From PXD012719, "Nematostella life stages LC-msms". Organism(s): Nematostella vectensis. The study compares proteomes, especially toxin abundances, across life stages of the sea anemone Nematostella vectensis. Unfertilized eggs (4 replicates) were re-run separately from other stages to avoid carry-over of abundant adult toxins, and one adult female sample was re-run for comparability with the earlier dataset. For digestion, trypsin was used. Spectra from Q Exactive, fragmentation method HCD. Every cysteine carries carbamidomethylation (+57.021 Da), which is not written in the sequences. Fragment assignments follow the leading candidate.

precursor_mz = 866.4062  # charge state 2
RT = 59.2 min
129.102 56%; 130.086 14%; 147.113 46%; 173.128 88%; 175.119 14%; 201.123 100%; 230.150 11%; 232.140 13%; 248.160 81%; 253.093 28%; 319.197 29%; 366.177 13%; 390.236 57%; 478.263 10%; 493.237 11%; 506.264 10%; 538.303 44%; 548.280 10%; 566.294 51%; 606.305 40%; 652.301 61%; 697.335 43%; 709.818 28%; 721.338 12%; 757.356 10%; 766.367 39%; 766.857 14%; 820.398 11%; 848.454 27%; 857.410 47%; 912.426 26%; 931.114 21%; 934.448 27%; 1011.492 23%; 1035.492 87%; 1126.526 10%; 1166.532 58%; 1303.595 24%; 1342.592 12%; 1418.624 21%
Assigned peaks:
147.113	y1 +K
248.160	y2 +T
319.197	y3 +A
390.236	y4 +A
606.305	y6 +TD
721.338	y7 +D
820.398	y8 +V
934.448	y9 +N
1035.492	y10 +T
1166.532	y11 +M
1303.595	y12 +H
652.301	y12++
1418.624	y13 +D
709.818	y13++
201.123	b2 +TV
566.294	b5 +IDH
697.335	b6 +M
912.426	b8 +TN
1011.492	b9 +V
1126.526	b10 +D
1342.592	b12 +TD
129.102	y1-H2O
130.086	y1-NH3
230.150	y2-H2O
757.356	y14-H2O++
548.280	b5-H2O
173.128	a2
538.303	a5
857.410	precursor-H2O++
253.093	int(DH)
366.177	int(IDH)
Suggested sequence: TVIDHMTNVDTDAATK
Assignment confidence: 90%
Not ruled out: none
Modified residues: none; Chemical formula: C71H118N20O28S; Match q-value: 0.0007; Protein's organism: Nematostella vectensis; Neutral mass: 1730.798 Da